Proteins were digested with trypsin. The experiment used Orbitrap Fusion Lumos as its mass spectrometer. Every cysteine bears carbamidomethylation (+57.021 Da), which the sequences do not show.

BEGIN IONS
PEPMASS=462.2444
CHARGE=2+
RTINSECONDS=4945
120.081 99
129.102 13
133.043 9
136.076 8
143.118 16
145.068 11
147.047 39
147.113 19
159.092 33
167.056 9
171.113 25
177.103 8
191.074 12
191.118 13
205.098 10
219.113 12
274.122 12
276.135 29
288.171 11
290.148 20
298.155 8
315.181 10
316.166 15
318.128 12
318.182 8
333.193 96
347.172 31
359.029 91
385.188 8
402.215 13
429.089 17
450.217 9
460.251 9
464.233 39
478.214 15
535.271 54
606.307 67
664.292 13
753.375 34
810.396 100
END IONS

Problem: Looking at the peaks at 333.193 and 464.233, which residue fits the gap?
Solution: They sit 131.040 apart, and that matches methionine (M) (residue mass 131.040).

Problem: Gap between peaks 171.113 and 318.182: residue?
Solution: The two peaks differ by 147.069; this matches phenylalanine (F), residue mass 147.068.

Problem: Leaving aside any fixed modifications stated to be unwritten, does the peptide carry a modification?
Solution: Negative.

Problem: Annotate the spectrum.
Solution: 810.396 = y7, 120.081 = Imm-F, 333.193 = y2, 606.307 = y5, 535.271 = y4, 464.233 = y3, 753.375 = y6, 159.092 = Imm-W, 347.172 = GFAA internal, 276.135 = GFA internal, 171.113 = b2, 290.148 = FAA internal, 147.113 = y1, 143.118 = a2, 316.166 = y2-NH3, 191.118 = FA-CO internal, 129.102 = y1-H2O, 318.128 = MW internal, 219.113 = FA internal, 274.122 = AAM internal, 205.098 = GF internal, 315.181 = y2-H2O, 460.251 = b5, 318.182 = b3, 177.103 = GF-CO internal

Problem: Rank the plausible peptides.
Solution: LGFAAMWK [99%]

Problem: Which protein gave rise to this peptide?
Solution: Phosphate carrier protein, mitochondrial (g.14642, A0A1B6FKJ6, Cuerna arida), residues 298 to 305.

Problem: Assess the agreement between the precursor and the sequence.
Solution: A theoretical m/z of 462.2440 puts the error at +0.8 ppm.